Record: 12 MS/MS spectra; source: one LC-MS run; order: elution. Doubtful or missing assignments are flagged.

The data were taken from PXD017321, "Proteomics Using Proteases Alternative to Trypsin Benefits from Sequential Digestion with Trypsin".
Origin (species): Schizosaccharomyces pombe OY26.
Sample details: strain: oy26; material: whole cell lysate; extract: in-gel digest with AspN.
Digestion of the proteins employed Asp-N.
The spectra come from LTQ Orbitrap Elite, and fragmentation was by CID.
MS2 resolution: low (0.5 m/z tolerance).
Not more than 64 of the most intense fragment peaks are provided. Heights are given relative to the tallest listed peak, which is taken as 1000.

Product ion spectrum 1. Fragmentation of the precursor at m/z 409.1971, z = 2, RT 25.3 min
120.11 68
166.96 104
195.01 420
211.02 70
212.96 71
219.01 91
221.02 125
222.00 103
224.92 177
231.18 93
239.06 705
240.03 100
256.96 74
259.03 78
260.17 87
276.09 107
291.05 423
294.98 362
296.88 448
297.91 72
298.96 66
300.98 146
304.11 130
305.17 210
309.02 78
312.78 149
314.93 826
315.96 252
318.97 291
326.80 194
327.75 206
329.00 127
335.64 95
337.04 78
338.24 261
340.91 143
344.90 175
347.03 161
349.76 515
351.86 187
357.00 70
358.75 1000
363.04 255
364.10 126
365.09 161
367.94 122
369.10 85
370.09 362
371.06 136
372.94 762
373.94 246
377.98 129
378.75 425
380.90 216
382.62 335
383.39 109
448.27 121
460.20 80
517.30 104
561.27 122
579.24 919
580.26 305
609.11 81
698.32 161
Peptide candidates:
1) THMKAET, probability 0.98
Precursor error: -0.4 ppm
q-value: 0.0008
Measured neutral mass: 816.380 Da
Peptide ends: one end was not made by the enzyme
Annotated peaks: {"120.11": "y1", "211.02": "a2", "221.02": "b2-H2O", "239.06": "b2", "349.76": "b6(2+) or y6-H2O(2+)", "358.75": "y6(2+)", "370.09": "b3", "448.27": "y4", "561.27": "y5-H2O", "579.24": "y5", "580.26": "y5 iso1", "698.32": "b6"}

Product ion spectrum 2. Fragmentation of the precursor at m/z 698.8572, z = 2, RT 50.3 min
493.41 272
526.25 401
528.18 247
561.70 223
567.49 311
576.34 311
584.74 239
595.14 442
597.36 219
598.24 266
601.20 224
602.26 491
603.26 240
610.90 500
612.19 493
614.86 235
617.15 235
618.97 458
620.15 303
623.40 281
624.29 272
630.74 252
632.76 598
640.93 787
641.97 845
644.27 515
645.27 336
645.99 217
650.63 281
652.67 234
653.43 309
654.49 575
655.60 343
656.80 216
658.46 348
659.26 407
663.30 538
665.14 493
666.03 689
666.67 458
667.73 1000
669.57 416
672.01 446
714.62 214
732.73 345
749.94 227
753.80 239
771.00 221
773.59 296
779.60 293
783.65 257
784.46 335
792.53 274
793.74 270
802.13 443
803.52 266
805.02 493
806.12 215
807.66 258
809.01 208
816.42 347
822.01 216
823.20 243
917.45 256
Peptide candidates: unidentified
Measured neutral mass: 1395.700 Da

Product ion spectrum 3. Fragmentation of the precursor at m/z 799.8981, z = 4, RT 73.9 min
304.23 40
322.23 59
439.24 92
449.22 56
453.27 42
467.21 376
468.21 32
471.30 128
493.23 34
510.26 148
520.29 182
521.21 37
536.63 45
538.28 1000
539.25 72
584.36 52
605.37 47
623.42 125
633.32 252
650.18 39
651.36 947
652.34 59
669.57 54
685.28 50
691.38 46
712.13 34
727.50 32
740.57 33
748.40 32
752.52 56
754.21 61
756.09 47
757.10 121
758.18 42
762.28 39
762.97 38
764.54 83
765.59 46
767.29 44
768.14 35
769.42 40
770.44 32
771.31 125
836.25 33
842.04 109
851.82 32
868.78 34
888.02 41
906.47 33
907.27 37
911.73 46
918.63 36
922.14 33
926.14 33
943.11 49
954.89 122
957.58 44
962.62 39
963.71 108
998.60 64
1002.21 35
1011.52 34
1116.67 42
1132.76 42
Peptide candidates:
1) DGHGGDKVAKWC(+57.02)GSNLPQILEKNPDFQKG picked at isotope +1, probability 0.85
2) another sequence or form, probability 0.15
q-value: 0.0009
Measured neutral mass: 3195.563 Da (M+1 peak)
Annotated peaks: {"467.21": "y8(2+)", "691.38": "y6", "842.04": "b16(2+)", "943.11": "y17(2+)", "954.89": "b18(2+)"}

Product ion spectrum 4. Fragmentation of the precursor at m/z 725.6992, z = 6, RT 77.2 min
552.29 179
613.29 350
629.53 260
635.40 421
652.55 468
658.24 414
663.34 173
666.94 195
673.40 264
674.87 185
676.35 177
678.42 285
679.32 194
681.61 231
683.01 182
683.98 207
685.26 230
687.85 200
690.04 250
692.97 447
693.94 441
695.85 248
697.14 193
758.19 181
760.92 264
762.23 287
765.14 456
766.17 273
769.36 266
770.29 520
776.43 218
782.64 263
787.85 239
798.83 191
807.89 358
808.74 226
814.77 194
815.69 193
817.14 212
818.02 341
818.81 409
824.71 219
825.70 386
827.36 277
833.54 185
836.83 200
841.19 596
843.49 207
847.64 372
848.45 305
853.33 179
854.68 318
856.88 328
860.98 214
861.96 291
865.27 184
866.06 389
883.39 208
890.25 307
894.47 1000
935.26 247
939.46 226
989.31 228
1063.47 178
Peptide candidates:
1) DYRIMFGPDKC(+57.02)GVNDRVHFIFKHKNPLTGEYSEKHL picked at isotope +1, probability 0.85
2) another sequence or form, probability 0.15
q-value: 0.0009
Measured neutral mass: 4348.152 Da (M+1 peak)
Annotated peaks: {"613.29": "y5", "770.29": "b19(3+) or b13(2+)", "776.43": "y6", "807.89": "b20(3+)", "856.88": "b21(3+)", "883.39": "b7", "1063.47": "y9"}

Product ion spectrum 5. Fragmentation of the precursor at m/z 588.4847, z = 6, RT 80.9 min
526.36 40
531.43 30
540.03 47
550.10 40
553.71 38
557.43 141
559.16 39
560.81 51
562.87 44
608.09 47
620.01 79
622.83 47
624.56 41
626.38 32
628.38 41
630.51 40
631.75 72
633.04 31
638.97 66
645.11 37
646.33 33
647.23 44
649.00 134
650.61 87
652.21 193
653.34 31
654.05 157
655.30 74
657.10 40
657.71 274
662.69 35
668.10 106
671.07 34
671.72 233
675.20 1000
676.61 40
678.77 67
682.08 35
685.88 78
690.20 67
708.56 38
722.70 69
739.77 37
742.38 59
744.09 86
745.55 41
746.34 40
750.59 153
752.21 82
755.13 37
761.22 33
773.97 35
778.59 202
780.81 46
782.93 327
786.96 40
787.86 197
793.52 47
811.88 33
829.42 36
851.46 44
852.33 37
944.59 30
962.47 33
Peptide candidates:
1) DKELEEIRNLEIWKAGEVVRSLRPEHNKH picked at isotope +1, probability 0.30
2) DKELEEIRN(+0.98)LEIWKAGEVVRSLRPEHNKH, probability 0.05
3) another sequence or form, probability 0.65
Measured neutral mass: 3524.865 Da (M+1 peak)
Annotated peaks for the first candidate: none

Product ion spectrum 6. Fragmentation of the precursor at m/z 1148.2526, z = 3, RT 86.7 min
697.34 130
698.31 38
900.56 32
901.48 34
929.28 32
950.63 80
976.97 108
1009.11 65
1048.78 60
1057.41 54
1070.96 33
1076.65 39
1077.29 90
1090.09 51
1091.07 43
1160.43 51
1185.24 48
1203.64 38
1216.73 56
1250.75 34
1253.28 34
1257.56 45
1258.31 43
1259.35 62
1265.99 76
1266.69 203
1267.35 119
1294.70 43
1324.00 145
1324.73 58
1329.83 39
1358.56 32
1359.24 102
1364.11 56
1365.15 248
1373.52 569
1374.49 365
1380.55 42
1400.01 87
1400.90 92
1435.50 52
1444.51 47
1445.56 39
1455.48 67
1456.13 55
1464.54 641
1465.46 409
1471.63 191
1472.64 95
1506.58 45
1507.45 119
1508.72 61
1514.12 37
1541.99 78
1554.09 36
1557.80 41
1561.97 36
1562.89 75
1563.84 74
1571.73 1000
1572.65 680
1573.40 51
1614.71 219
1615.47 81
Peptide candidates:
1) TIPDKQLAAVFHTHGGPEN(+0.98)VKFEEVPVAEPGQ, probability 0.75
2) another sequence or form, probability 0.25
Measured neutral mass: 3441.736 Da
Annotated peaks: {"697.34": "y7", "698.31": "y7 iso1", "950.63": "b18(2+)", "1077.29": "y30(3+)", "1203.64": "y22(2+)", "1253.28": "y23(2+)", "1324.00": "y25(2+) or b24(2+)", "1329.83": "y12", "1365.15": "b25-NH3(2+) or b25-H2O(2+)", "1373.52": "b25(2+)", "1471.63": "b27(2+)", "1507.45": "b28(2+)", "1508.72": "y28(2+)", "1571.73": "b29(2+)", "1614.71": "y30(2+)"}

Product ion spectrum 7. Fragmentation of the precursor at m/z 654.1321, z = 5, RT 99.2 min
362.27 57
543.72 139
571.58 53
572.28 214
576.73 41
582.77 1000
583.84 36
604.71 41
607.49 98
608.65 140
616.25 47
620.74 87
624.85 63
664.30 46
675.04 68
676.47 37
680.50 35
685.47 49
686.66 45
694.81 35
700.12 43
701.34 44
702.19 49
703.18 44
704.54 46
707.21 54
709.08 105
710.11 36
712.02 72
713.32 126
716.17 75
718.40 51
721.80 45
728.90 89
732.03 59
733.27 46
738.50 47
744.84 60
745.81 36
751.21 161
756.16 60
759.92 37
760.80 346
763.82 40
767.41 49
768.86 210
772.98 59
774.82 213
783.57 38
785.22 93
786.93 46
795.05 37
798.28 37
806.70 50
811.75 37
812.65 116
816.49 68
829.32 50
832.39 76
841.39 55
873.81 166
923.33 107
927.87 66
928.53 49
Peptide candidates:
1) DEKDDTQIALEKFFEENAGPISAVRMRR picked at isotope +1, probability 0.90
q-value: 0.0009
Measured neutral mass: 3265.624 Da (M+1 peak)
Annotated peaks: {"607.49": "y11(2+)", "713.32": "y18(3+)", "728.90": "y13(2+)", "774.82": "y20(3+)"}

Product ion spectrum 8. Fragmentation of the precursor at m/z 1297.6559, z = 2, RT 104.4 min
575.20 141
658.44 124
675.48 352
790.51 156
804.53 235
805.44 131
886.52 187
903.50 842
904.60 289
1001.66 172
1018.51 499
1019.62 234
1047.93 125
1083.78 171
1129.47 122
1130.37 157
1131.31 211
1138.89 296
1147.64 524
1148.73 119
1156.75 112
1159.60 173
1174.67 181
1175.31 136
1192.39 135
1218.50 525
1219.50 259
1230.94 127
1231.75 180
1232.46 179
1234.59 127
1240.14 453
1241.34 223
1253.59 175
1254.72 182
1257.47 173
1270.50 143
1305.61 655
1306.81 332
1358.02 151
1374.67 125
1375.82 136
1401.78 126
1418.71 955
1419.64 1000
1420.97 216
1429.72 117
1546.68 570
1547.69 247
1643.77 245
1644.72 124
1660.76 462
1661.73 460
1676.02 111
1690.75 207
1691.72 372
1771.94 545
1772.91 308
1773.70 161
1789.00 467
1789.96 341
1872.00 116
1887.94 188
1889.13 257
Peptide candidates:
1) DLAQFMVQNKLSAEDVENRATTL picked at isotope +1, probability 0.99
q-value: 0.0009
Measured neutral mass: 2593.297 Da (M+1 peak)
Annotated peaks: {"575.20": "b5", "658.44": "y6-NH3", "675.48": "y6", "804.53": "y7", "903.50": "y8", "904.60": "y8 iso1", "1018.51": "y9", "1019.62": "y9 iso1", "1083.78": "y19(2+)", "1129.47": "y10-H2O", "1147.64": "y10", "1148.73": "y10 iso1", "1218.50": "y11", "1219.50": "y11 iso1", "1231.75": "b22(2+)", "1305.61": "y12", "1375.82": "b12", "1401.78": "y13-NH3", "1418.71": "y13", "1419.64": "y13 iso1", "1429.72": "b13-NH3", "1546.68": "y14", "1547.69": "y14 iso1", "1643.77": "y15-NH3", "1644.72": "y15-NH3 iso1", "1660.76": "y15", "1661.73": "y15 iso1", "1690.75": "b15", "1771.94": "b16-H2O or y16-NH3", "1789.00": "y16", "1887.94": "y17", "1889.13": "y17 iso1"}

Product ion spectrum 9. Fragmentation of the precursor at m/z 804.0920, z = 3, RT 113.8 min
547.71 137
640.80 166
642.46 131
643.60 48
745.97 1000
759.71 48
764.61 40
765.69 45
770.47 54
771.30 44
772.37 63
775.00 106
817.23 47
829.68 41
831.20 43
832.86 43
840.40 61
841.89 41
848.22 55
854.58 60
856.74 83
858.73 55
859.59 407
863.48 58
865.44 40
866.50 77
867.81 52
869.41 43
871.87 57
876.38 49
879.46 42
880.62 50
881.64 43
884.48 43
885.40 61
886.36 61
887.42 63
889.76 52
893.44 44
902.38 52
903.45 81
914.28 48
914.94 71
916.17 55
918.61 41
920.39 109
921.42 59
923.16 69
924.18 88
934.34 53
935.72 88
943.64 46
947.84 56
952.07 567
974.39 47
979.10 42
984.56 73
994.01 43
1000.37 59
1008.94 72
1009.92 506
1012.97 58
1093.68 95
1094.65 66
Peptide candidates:
1) DGGYDGQNIPIWPLLQ(+0.98)PERKL, probability 0.75
2) DGGYDGQNIPIWPLLQPERKL picked at isotope +1, probability 0.15
Measured neutral mass: 2409.254 Da
Annotated peaks for the first candidate: {"547.71": "y9(2+)", "640.80": "y10(2+)", "642.46": "y5", "643.60": "y5 iso1", "745.97": "y12(2+)", "859.59": "y14(2+)", "884.48": "y7", "903.45": "b9-NH3", "920.39": "b9", "921.42": "b9 iso1", "952.07": "y16(2+)", "1009.92": "y17(2+)"}

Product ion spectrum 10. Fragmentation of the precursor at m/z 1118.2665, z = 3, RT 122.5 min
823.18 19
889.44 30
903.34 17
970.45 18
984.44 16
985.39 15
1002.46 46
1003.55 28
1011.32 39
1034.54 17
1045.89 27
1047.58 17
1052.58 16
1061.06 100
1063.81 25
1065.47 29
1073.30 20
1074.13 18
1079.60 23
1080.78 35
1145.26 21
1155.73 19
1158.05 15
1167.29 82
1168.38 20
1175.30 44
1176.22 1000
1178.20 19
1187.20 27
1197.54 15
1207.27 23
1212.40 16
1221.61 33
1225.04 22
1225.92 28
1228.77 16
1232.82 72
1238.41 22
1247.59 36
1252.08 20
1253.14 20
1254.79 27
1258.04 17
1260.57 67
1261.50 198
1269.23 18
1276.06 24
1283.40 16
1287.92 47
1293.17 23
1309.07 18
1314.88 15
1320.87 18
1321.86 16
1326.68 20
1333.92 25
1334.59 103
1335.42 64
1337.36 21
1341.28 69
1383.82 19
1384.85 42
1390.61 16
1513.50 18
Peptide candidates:
1) DLVEEVFGIPPTDVGIFSVNKENASKVHVVL picked at isotope +1, probability 0.30
2) DLVEEVFGIPPTDVGIFSVNKEN(+0.98)ASKVHVVL, probability 0.15
3) DLVEEVFGIPPTDVGIFSVN(+0.98)KENASKVHVVL, probability 0.15
4) another sequence or form, probability 0.40
Measured neutral mass: 3351.778 Da (M+1 peak)
Annotated peaks for the first candidate: {"889.44": "b8", "1002.46": "b9", "1003.55": "b9 iso1", "1334.59": "y25(2+)"}

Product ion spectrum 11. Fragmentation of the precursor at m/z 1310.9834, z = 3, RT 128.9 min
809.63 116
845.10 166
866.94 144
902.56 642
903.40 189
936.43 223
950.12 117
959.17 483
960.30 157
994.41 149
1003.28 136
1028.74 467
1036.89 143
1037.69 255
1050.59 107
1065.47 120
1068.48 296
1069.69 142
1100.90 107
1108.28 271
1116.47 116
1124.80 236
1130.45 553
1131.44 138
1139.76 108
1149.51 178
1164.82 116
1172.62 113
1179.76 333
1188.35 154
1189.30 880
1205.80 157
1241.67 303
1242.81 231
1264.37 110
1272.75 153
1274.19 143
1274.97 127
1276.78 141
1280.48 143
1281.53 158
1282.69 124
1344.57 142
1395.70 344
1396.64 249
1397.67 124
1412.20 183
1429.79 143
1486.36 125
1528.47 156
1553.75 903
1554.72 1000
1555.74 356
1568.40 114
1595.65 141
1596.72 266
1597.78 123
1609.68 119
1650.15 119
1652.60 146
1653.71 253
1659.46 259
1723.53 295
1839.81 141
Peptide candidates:
1) DGYETSRQIVMDAEHALSSWVPSQPAVNFVKPQIE picked at isotope +2, probability 0.90
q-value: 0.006
Measured neutral mass: 3929.928 Da (M+2 peak)
Annotated peaks: {"866.94": "b15(2+)", "902.56": "b16(2+)", "950.12": "b17-H2O(2+)", "959.17": "b17(2+)", "1050.59": "b9", "1130.45": "b20-H2O(2+) or b20-NH3(2+)", "1149.51": "b10", "1179.76": "b21-H2O(2+)", "1241.67": "y11", "1242.81": "y11 iso1", "1280.48": "b11 or b23(2+)", "1344.57": "b24(2+)", "1395.70": "b12", "1396.64": "b12 iso1", "1553.75": "y14", "1554.72": "y14 iso1", "1595.65": "b14"}

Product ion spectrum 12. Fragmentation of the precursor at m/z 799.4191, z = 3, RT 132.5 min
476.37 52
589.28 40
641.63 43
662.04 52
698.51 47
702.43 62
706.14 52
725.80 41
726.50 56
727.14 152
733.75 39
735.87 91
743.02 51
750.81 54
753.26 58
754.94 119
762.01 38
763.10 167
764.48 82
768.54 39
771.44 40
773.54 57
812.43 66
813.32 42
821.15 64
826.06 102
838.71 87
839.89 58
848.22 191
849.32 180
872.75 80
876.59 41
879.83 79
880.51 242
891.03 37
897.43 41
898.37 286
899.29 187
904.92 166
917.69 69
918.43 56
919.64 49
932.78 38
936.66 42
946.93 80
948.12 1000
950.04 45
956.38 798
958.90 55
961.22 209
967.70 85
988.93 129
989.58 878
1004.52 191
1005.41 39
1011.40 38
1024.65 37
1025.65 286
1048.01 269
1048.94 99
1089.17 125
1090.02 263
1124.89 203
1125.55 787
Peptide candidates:
1) DAAQKPEQVWEQ(+0.98)IVAILEKAE, probability 0.50
2) DAAQ(+0.98)KPEQVWEQIVAILEKAE, probability 0.25
3) DAAQKPEQ(+0.98)VWEQIVAILEKAE, probability 0.15
Measured neutral mass: 2395.235 Da
Annotated peaks for the first candidate: {"476.37": "y4", "589.28": "y5", "702.43": "y6", "763.10": "b13(2+)", "773.54": "y7", "812.43": "b14(2+)", "848.22": "b15(2+)", "872.75": "y8", "904.92": "b16(2+)", "961.22": "b17(2+)", "967.70": "b9 or y9-H2O", "1025.65": "b18(2+)", "1090.02": "b19(2+)", "1125.55": "b20(2+)"}